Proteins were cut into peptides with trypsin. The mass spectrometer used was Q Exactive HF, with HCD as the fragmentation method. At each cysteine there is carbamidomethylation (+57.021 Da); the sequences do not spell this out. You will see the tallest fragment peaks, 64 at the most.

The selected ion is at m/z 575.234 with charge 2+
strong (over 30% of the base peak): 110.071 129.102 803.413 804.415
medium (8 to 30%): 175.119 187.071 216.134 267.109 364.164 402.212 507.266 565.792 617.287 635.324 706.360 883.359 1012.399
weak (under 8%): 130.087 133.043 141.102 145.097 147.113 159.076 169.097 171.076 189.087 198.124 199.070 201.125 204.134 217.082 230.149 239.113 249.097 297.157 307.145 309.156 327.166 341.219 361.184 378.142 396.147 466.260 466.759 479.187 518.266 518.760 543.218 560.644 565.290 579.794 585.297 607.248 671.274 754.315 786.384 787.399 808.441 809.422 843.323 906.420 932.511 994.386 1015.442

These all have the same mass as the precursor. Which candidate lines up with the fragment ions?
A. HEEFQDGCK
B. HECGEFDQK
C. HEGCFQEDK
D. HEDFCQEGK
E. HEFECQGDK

Answer: A (HEEFQDGCK).

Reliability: 99%
Peaks accounted for: 110.071 is imm. H | 129.102 is y1-H2O | 130.087 is y1-NH3 | 133.043 is imm. C(cam) | 147.113 is y1 | 239.113 is a2 | 249.097 is b2-H2O | 267.109 is b2 | 307.145 is y2 | 364.164 is y3 | 378.142 is b3-H2O | 396.147 is b3 | 479.187 is y4 | 543.218 is b4 | 607.248 is y5 | 671.274 is b5 | 754.315 is y6 | 843.323 is b7 | 883.359 is y7 | 994.386 is y8-H2O | 1012.399 is y8